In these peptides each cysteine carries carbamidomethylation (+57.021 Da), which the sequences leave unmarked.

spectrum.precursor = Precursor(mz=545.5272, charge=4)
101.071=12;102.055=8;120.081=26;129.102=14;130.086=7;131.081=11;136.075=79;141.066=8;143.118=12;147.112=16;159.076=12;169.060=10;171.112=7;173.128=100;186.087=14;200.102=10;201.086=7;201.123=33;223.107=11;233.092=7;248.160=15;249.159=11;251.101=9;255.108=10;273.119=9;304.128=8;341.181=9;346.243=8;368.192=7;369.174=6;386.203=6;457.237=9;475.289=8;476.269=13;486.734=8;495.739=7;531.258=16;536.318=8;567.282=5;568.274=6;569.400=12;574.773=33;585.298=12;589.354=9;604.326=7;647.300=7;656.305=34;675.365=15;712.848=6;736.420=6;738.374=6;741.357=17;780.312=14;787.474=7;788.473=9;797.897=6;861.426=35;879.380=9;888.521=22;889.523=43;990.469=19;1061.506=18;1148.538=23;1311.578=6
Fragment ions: 147.112 [y1], 346.243 [y3], 475.289 [y4], 604.326 [y5], 675.365 [y6], 861.426 [y8], 990.469 [y9], 495.739 [y9²⁺], 1061.506 [y10], 531.258 [y10²⁺], 1148.538 [y11], 574.773 [y11²⁺], 656.305 [y12²⁺], 712.848 [y13²⁺], 741.357 [y14²⁺], 797.897 [y15²⁺], 186.087 [b2], 273.119 [b3], 386.203 [b4], 457.237 [b5], 585.298 [b6], 129.102 [y1-H2O], 130.086 [y1-NH3], 486.734 [y9-H2O²⁺], 647.300 [y12-H2O²⁺], 169.060 [b2-NH3], 255.108 [b3-H2O], 368.192 [b4-H2O], 369.174 [b4-NH3], 567.282 [b6-H2O], 568.274 [b6-NH3], 738.374 [b8-NH3], 131.081 [int SA-CO], 141.066 [int SA-H2O], 143.118 [int LG-CO], 159.076 [int SA], 171.112 [int LG], 173.128 [int SL-CO], 200.102 [int AQ], 201.086 [int AE], 201.123 [int SL], 223.107 [int YS-CO], 233.092 [int YS-H2O], 251.101 [int YS], 101.071 [imm Q], 102.055 [imm E], 136.075 [imm Y]
Assignment: ANSLAQLGLYSAEGEAEEAKK
Conf.: confident, 99%
Modifications: none | Molecular formula: C93H151N25O35 | Mass error: -0.3 ppm | Bond coverage: 17 of 20 | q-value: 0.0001 | Precursor neutral mass: 2178.080 Da

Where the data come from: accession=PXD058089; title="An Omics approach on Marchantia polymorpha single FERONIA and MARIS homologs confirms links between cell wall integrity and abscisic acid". Taxon: Marchantia polymorpha. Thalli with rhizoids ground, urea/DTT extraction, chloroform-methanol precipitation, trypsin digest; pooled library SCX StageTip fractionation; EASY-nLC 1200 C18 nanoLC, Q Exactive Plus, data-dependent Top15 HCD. Recorded for this sample: run type: fraction series; material: thallus with rhizoids; pooled conditions: Tak-1, Tak-2, Mpfer-1, Mpmri-1; extract: strong cation exchange fractionation; fraction: SCX fraction 7. Proteins were digested with trypsin. Fragmentation by HCD; spectra measured on Q Exactive Plus.